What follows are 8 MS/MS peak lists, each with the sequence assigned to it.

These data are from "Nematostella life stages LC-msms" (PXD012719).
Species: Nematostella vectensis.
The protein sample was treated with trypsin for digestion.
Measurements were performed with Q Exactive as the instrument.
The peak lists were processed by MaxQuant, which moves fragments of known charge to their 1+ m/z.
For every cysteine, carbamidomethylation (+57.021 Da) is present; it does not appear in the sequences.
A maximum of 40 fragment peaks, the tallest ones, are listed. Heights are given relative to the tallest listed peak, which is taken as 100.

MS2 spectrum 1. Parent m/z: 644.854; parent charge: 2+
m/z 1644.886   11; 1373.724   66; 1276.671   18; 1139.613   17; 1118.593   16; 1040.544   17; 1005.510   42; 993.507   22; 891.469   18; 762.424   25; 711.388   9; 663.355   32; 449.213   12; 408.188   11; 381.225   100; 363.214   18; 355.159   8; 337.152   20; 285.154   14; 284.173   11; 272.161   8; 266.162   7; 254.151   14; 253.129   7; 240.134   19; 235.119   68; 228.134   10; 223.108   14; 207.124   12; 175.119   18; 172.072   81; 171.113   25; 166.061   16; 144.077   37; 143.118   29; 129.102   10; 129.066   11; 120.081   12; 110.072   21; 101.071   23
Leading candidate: AVINEVNNFLR, 0.99
Monoisotopic mass: 1287.6935 Da
Cleavages seen: 6 of 10
Protein: Uncharacterized protein (NEMVEDRAFT_v1g236715, A7RX67)
Cleavage: one end was not made by the enzyme
Residues the ladder does not order: A1-V2, N7-L10
Peak assignments: [(120.081, "Imm-F"), (143.118, "a2+"), (171.113, "b2+"), (175.119, "y1+"), (663.355, "y5+"), (762.424, "y6+"), (891.469, "y7+"), (1005.510, "y8+"), (1118.593, "y9+")]

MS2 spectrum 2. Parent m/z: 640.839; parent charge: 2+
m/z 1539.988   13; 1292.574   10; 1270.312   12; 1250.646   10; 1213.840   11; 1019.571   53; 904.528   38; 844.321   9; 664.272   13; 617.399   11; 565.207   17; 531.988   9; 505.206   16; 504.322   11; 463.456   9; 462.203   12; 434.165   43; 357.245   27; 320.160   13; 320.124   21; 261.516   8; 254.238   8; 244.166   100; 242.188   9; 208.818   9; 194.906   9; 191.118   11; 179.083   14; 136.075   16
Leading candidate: (+43.01)-AFDGMVLFLPK, 0.90
Monoisotopic mass: 1279.6635 Da
Cleavages seen: 8 of 10
Residues the ladder does not order: A1-F2, P10-K11
Peak assignments: [(244.166, "y2+"), (320.124, "int FDG"), (357.245, "y3+"), (434.165, "b4+"), (504.322, "y4+"), (565.207, "b5+"), (617.399, "y5+"), (664.272, "b6+"), (904.528, "y8+"), (1019.571, "y9+")]

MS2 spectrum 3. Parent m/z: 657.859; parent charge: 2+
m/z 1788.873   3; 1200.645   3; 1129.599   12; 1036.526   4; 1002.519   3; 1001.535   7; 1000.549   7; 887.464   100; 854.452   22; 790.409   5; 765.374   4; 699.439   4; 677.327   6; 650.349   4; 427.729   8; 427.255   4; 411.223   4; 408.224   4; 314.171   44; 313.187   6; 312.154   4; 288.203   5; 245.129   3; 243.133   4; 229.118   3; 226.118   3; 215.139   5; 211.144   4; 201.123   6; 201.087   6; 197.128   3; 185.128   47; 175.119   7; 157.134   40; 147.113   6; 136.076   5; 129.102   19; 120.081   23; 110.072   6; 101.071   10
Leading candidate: IAELPLMEELR isolated at M+1, 0.90
Monoisotopic mass: 1312.7061 Da
Cleavages seen: 7 of 10
Protein: DNA replication licensing factor MCM2 (NEMVEDRAFT_v1g191344, A7SMI2)
Residues the ladder does not order: I1-A2, M7-E9
Peak assignments: [(157.134, "a2+"), (175.119, "y1+"), (185.128, "b2+"), (201.087, "int AE"), (211.144, "int LP"), (215.139, "int EL-CO"), (243.133, "int EL"), (288.203, "y2+"), (314.171, "b3+"), (411.223, "int AELP"), (427.255, "b4+"), (677.327, "y5+"), (790.409, "y6+"), (887.464, "y7+"), (1000.549, "y8+"), (1129.599, "y9+")]

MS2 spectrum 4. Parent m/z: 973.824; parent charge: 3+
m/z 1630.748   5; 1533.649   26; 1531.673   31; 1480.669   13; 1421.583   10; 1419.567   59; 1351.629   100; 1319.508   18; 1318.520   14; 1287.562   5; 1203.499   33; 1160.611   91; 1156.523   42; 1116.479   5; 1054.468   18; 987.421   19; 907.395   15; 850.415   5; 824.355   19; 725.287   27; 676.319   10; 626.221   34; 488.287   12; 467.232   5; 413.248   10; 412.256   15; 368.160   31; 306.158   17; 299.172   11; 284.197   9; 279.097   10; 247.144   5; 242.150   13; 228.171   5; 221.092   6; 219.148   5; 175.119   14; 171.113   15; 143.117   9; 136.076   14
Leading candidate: AVDRDVQEGADMLMVKPGMPYLDIVR isolated at M+1, 0.90
Monoisotopic mass: 2917.4500 Da
Cleavages seen: 7 of 25
Protein: Delta-aminolevulinic acid dehydratase (NEMVEDRAFT_v1g171543, A7SKC3)
Residues the ladder does not order: A1-V2, D3-D11, L13-M14, P17-V25
Peak assignments: [(136.076, "Imm-Y"), (143.117, "a2+"), (171.113, "b2+"), (175.119, "y1+"), (1156.523, "b11+"), (1160.611, "y10+"), (1287.562, "b12+"), (1531.673, "b14+"), (1630.748, "b15+")]

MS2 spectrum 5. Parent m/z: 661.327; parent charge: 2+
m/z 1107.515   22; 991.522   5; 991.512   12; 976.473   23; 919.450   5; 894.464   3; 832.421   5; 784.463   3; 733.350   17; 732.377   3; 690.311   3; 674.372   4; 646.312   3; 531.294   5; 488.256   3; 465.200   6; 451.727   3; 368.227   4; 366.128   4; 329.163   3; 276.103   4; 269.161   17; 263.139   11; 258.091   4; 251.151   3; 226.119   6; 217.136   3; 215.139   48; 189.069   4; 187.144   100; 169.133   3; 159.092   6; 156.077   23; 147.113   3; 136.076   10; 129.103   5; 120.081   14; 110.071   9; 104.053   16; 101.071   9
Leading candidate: TLMGSVSDYVLH, 0.99
Monoisotopic mass: 1320.6384 Da
Cleavages seen: 9 of 11
Cleavage: one end was not made by the enzyme
Residues the ladder does not order: T1-L2, S7-D8
Peak assignments: [(104.053, "Imm-M"), (110.071, "Imm-H"), (136.076, "Imm-Y"), (156.077, "y1+"), (187.144, "a2+"), (189.069, "int MG"), (215.139, "b2+"), (251.151, "y2-H2O+"), (258.091, "int MGS-H2O"), (263.139, "int YV"), (269.161, "y2+"), (276.103, "int MGS"), (366.128, "int SDY"), (368.227, "y3+"), (465.200, "int VSDY"), (531.294, "y4+"), (733.350, "y6+"), (832.421, "y7+"), (919.450, "y8+"), (976.473, "y9+"), (1107.515, "y10+")]

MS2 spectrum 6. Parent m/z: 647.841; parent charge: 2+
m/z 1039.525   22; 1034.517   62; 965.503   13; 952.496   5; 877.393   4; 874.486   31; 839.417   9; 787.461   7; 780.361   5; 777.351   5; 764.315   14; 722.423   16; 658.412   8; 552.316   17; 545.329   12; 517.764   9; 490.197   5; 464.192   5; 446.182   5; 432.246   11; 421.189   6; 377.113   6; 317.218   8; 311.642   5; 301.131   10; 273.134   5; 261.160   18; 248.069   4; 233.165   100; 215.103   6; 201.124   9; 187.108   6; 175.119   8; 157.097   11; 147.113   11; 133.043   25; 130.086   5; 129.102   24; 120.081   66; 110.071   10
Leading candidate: FICSEILDAVK, 0.99
Monoisotopic mass: 1293.6639 Da
Cleavages seen: 8 of 10
Protein: Nuclear autoantigenic sperm protein (NEMVEDRAFT_v1g245662, A7SJG6)
Cleavage: one end was not made by the enzyme
Residues the ladder does not order: F1-I2, A9-V10
Peak assignments: [(120.081, "Imm-F"), (129.102, "y1-H2O+"), (130.086, "y1-NH3+"), (133.043, "Imm-C(cam)"), (147.113, "y1+"), (233.165, "a2+"), (248.069, "int CS"), (261.160, "b2+"), (317.218, "y3+"), (377.113, "int CSE"), (421.189, "b3+"), (432.246, "y4+"), (490.197, "int ICSE"), (517.764, "y9++"), (545.329, "y5+"), (658.412, "y6+"), (787.461, "y7+"), (874.486, "y8+"), (1034.517, "y9+")]

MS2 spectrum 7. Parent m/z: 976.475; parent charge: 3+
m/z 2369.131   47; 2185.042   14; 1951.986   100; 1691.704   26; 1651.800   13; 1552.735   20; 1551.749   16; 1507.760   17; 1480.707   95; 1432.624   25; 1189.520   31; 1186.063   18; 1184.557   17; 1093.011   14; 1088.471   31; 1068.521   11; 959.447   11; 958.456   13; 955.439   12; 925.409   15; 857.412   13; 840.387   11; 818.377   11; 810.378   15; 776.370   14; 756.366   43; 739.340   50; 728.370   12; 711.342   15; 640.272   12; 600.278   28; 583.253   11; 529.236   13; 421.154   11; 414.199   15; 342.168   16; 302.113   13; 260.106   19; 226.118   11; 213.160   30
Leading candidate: VIETDPSPYCIVAPDTVIHCEGEPVK isolated at M+2, 0.90
Monoisotopic mass: 2924.3936 Da
Cleavages seen: 7 of 25
Protein: vesicle-fusing ATPase (NEMVEDRAFT_v1g190325, A7SJ61)
Residues the ladder does not order: V1-I2, E3-D5, P6-V12, P14-V17, C20-K26
Peak assignments: [(213.160, "b2+"), (421.154, "int PYC"), (776.370, "y14++"), (818.377, "y7+"), (955.439, "y8+"), (1068.521, "y9+"), (1184.557, "y21++"), (1480.707, "y13+"), (1551.749, "y14+")]

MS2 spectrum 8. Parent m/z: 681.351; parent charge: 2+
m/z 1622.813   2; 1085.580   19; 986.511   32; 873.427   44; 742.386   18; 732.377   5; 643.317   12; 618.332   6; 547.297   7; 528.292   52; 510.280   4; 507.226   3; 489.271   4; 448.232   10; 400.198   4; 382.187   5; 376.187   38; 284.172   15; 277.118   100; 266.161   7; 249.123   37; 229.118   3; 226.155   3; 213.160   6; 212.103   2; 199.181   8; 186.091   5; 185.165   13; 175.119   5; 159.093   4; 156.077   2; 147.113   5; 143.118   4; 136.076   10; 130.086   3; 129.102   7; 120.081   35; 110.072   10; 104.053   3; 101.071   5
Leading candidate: FEVIMVDPFHK, 0.99
Monoisotopic mass: 1360.6849 Da
Cleavages seen: 8 of 10
Protein: Ribosomal protein L15 (NEMVEDRAFT_v1g194235, A7SWD4)
Cleavage: one end was not made by the enzyme
Residues the ladder does not order: F1-E2, P8-F9
Peak assignments: [(104.053, "Imm-M"), (110.072, "Imm-H"), (120.081, "Imm-F"), (129.102, "y1-H2O+"), (130.086, "y1-NH3+"), (147.113, "y1+"), (185.165, "int VI-CO"), (213.160, "int VI"), (229.118, "int EV"), (249.123, "a2+"), (266.161, "y2-H2O+"), (277.118, "b2+"), (284.172, "y2+"), (376.187, "b3+"), (382.187, "int PFH"), (489.271, "b4+"), (510.280, "y4-H2O+"), (528.292, "y4+"), (643.317, "y5+"), (742.386, "y6+"), (873.427, "y7+"), (986.511, "y8+"), (1085.580, "y9+")]